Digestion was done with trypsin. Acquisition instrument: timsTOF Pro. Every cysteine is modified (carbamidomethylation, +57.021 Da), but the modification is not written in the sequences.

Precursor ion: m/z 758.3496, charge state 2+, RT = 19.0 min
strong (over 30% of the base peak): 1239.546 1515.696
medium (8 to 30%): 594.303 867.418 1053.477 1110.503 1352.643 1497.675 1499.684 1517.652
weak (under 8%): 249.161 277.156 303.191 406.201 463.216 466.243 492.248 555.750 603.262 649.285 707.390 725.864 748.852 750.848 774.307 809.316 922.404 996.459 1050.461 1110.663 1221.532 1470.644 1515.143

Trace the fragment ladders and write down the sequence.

A precursor at m/z 758.3496 with charge 2+ means a neutral mass of 1514.685 Da.

Starting from water plus a proton (19.018), the y series reads from the C-terminus:
y ion 466.243: +447.225 = an unassigned stretch
y ion 594.303: +128.060 = Q
y ion 707.390: +113.087 = L/I
y ion 867.418: +160.028 = C(+57.02)
y ion 996.459: +129.041 = E
y ion 1053.477: +57.018 = G
y ion 1110.503: +57.026 = G
y ion 1239.546: +129.043 = E
y ion 1352.643: +113.097 = L/I
Last y ion to MH+: 163.05 = Y

b series, read from the N-terminus, beginning at a proton (1.007):
b2 277.156: +276.149 = a gap that fits L/I + Y (order open)
b3 406.201: +129.045 = E
b4 463.216: +57.015 = G
b ion 649.285: +186.069 = a gap that fits W, or A + D, or E + G (order open)
b ion 809.316: +160.031 = C(+57.02)
b ion 922.404: +113.088 = L/I
b ion 1050.461: +128.057 = Q
Delta (MH+ - H2O - last b): 447.22 = an unassigned stretch

That gives YLEGGECLQ[447.225 Da]; these steps do not settle the rest. L = Leu or Ile.

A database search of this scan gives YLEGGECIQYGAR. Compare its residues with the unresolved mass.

- YGAR: calculated 447.223, observed 447.225
Its calculated mass is 1514.682 Da, and the precursor gives 1514.685.

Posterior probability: 0.99
What each peak is:
249.161,a2
277.156,b2
406.201,b3
463.216,b4
466.243,y4
555.750,y10^2
594.303,y5
649.285,b6
707.390,y6
809.316,b7
867.418,y7
922.404,b8
996.459,y8
1050.461,b9
1053.477,y9
1110.503,y10
1221.532,y11-H2O
1239.546,y11
1352.643,y12
1515.696,prec